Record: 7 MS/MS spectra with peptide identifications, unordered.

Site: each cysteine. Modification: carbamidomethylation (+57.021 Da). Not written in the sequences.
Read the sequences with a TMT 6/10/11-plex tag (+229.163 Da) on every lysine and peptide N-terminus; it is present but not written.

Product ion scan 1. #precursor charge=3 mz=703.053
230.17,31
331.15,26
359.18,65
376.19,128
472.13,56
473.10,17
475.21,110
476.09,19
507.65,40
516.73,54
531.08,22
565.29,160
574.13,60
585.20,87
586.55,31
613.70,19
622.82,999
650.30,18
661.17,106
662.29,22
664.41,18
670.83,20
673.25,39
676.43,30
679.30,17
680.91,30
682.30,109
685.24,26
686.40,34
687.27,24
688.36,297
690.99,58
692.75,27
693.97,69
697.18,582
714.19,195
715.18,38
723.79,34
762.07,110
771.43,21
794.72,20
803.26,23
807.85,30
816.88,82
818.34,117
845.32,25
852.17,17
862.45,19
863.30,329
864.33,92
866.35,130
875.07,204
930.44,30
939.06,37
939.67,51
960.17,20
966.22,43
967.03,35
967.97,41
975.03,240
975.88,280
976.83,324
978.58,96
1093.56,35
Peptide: ELIEGSRDDTTWVK
Estimated confidence: 0.99
Molecular formula: C87[13C]8H153N21[15N]2O30
Backbone bonds with an ion: 12 of 13
Protein match: Microtubule-actin cross-linking factor 1, isoforms 6/7 (Macf1, Q69ZZ9)
Organism: Mus musculus
Matched peaks: y1 at 376.19; b2 at 472.13; b2 isotope at 473.10; y2 at 475.21; y2 isotope at 476.09; b7²⁺ at 507.65; b8²⁺ at 565.29; b3 at 585.20; b9²⁺ at 622.82; y3 at 661.17; y3 isotope at 662.29; b10²⁺ at 673.25; y10-H2O²⁺ at 688.36; b4 at 714.19; b4 isotope at 715.18; b11²⁺ at 723.79; y11²⁺ or y4 at 762.07; b5 at 771.43; b12²⁺ at 816.88; y12²⁺ at 818.34; y5-H2O at 845.32; y5 at 863.30; y5 isotope at 864.33; y13²⁺ at 875.07; y6 at 978.58; y7 at 1093.56

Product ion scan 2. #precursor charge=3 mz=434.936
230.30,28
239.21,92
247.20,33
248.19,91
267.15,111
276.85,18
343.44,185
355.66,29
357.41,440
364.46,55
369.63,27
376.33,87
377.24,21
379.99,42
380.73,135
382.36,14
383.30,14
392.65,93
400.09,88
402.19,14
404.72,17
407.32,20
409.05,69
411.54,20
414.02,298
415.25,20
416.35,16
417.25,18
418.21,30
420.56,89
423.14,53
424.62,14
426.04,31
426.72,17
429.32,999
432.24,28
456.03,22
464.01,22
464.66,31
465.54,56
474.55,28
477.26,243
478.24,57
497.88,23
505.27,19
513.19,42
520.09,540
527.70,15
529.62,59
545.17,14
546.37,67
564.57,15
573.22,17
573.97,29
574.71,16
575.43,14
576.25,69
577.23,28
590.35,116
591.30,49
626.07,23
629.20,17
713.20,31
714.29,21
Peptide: FQAHLTK
Estimated confidence: 0.98
Molecular formula: C55[13C]8H101N13[15N]2O14
Backbone bonds with an ion: 5 of 6
Protein match: Protein AAR2 homolog (Aar2, Q9D2V5)
Organism: Mus musculus
Matched peaks: y2²⁺ at 239.21; y5³⁺ at 267.15; b4²⁺ at 357.41; y1 at 376.33; y5²⁺ at 400.09; b5²⁺ at 414.02; parent-H2O³⁺ at 429.32; y2 at 477.26; y2 isotope at 478.24; b3 at 576.25; b3 isotope at 577.23; y3 at 590.35; y3 isotope at 591.30; b4 at 713.20

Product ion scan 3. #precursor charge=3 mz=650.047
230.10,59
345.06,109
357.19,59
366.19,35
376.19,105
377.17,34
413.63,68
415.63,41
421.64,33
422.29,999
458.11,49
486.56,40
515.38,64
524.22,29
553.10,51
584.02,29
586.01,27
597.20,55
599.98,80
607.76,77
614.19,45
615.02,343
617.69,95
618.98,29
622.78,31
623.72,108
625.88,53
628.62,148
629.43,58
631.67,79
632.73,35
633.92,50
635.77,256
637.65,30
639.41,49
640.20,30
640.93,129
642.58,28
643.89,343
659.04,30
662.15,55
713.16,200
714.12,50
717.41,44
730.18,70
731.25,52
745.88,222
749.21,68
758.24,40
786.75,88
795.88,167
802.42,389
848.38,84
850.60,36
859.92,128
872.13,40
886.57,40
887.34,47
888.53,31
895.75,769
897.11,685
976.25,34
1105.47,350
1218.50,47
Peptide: DLGFSVQELPTRK
Estimated confidence: 0.99
Molecular formula: C82[13C]8H148N20[15N]2O25
Backbone bonds with an ion: 9 of 12
Matched peaks: b1 at 345.06; y1 at 376.19; y1 isotope at 377.17; b6-H2O²⁺ at 415.63; y5²⁺ at 422.29; b2 at 458.11; y9²⁺ at 643.89; y10²⁺ at 717.41; y11²⁺ at 745.88; b5 at 749.21; b12²⁺ at 786.75; y12²⁺ at 802.42; b6 at 848.38; b8 at 1105.47; b9 at 1218.50

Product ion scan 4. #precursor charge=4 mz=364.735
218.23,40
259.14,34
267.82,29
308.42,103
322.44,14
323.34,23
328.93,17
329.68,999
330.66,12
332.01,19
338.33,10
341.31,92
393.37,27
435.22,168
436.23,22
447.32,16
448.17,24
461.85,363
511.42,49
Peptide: KVVHVPYR
Estimated confidence: 0.99
Molecular formula: C63[13C]8H116N16[15N]2O14
Backbone bonds with an ion: 3 of 7
Protein match: Kinesin-like protein KIF21B (Kif21b, Q9QXL1)
Organism: Mus musculus
Matched peaks: y3²⁺ at 218.23; y4²⁺ at 267.82; b4³⁺ at 308.42; b5³⁺ at 341.31; b3²⁺ at 393.37; y3 at 435.22; y3 isotope at 436.23; b4²⁺ at 461.85; b5²⁺ at 511.42

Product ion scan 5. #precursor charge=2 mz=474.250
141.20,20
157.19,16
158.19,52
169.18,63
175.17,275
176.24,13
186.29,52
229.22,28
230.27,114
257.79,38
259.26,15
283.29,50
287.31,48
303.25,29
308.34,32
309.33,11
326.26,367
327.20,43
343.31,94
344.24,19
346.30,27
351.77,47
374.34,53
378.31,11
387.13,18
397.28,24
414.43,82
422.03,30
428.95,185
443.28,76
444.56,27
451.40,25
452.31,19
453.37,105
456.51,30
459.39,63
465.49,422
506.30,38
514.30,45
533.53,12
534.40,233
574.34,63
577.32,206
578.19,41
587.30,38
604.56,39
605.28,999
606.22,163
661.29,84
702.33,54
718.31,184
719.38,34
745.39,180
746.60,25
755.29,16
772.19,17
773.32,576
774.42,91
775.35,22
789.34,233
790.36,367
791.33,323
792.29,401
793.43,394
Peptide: GSCAPAR
Estimated confidence: 0.99
Molecular formula: C35[13C]4H67N12[15N]O12S
Backbone bonds with an ion: 6 of 6
Protein match: Heterogeneous nuclear ribonucleoprotein L (Hnrnpl, G5E924)
Organism: Mus musculus
Matched peaks: y1-NH3 at 158.19; y1 at 175.17; y2-NH3 at 229.22; b1 at 287.31; y3-NH3 at 326.26; y3 at 343.31; a2 at 346.30; b2 at 374.34; y4-NH3 at 397.28; y4 at 414.43; parent-H2O²⁺ at 465.49; a3 at 506.30; b3 at 534.40; y5 at 574.34; a4 at 577.32; b4-H2O at 587.30; b4 at 605.28; b4 isotope at 606.22; y6 at 661.29; b5 at 702.33; a6 at 745.39; b6 at 773.32; b6 isotope at 774.42

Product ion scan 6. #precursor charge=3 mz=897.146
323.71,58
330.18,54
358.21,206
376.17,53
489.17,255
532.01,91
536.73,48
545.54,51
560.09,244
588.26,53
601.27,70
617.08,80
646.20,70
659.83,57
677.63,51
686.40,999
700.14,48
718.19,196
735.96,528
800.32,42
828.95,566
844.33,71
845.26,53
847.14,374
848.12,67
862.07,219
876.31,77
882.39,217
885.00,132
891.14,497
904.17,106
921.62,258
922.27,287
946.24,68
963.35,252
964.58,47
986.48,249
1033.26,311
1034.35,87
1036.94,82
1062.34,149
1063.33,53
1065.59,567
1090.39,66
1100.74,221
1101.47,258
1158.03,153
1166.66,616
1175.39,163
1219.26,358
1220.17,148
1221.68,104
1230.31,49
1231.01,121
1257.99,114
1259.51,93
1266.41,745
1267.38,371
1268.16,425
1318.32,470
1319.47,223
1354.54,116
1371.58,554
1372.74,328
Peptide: QMAGTEGEGEVPVLVTSENRK
Estimated confidence: 0.99
Molecular formula: C108[13C]8H195N29[15N]2O39S
Backbone bonds with an ion: 17 of 20
Protein match: Ankyrin-2 (Ank2, Q8C8R3)
Organism: Mus musculus
Matched peaks: y3²⁺ at 323.71; a1 at 330.18; b1 or y1-H2O at 358.21; y1 at 376.17; b2 at 489.17; y2 or a3 at 532.01; b3 at 560.09; y8²⁺ at 588.26; b10-H2O²⁺ at 601.27; b4 at 617.08; y3 at 646.20; b11²⁺ at 659.83; y10²⁺ at 686.40; b5-H2O at 700.14; b5 at 718.19; y11²⁺ at 735.96; y12²⁺ at 800.32; y13²⁺ at 828.95; y5-H2O at 844.33; b6 at 847.14; b6 isotope at 848.12; y5 at 862.07; a7 at 876.31; parent-H2O³⁺ at 891.14; b7 at 904.17; y15²⁺ at 922.27; y6-NH3 at 946.24; y6 at 963.35; y16²⁺ at 986.48; b8 at 1033.26; b8 isotope at 1034.35; y17²⁺ at 1036.94; y7 at 1062.34; y7 isotope at 1063.33; y18²⁺ at 1065.59; b9 at 1090.39; y19²⁺ at 1101.47; y20²⁺ at 1166.66; y8 at 1175.39; b10 at 1219.26; b10 isotope at 1220.17; b11 at 1318.32; b11 isotope at 1319.47; y10-NH3 at 1354.54; y10 at 1371.58; y10 isotope at 1372.74

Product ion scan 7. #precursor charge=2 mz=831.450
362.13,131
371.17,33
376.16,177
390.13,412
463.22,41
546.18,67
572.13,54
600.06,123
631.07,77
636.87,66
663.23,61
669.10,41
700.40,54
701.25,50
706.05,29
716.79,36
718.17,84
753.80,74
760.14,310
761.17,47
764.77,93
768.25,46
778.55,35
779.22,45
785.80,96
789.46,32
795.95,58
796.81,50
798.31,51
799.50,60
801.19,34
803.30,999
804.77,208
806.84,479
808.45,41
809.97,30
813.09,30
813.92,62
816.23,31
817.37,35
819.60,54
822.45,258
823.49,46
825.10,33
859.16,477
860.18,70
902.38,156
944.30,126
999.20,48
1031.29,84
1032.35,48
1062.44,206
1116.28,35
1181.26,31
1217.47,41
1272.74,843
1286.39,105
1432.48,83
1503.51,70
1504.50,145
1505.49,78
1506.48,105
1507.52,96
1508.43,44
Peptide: CPICVPCGLK
Estimated confidence: 0.99
Molecular formula: C66[13C]8H126N16[15N]2O18S3
Backbone bonds with an ion: 6 of 9
Protein match: Exportin-5 (Xpo5, Q924C1)
Organism: Mus musculus
Matched peaks: a1 at 362.13; y1 at 376.16; b1 at 390.13; y3 at 546.18; a3 at 572.13; b3 at 600.06; y9²⁺ at 636.87; b4 at 760.14; b4 isotope at 761.17; y5 at 803.30; parent-H2O²⁺ at 822.45; b5 at 859.16; b5 isotope at 860.18; y6 at 902.38; y7 at 1062.44; b7 at 1116.28; y9 at 1272.74; b9 at 1286.39

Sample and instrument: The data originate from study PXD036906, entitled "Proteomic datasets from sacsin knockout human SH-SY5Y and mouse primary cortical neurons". The sample was taken from Mus musculus. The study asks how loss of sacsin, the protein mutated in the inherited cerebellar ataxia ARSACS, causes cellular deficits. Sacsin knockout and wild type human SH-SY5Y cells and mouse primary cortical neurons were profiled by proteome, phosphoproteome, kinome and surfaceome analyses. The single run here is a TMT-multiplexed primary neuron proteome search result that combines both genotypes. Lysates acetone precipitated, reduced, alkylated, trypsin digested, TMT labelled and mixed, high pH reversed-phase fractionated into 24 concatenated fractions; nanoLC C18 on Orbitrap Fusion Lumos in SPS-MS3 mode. Proteolytic enzyme: trypsin. Fragmentation was carried out by CID. Fragment tolerance: 0.5 m/z.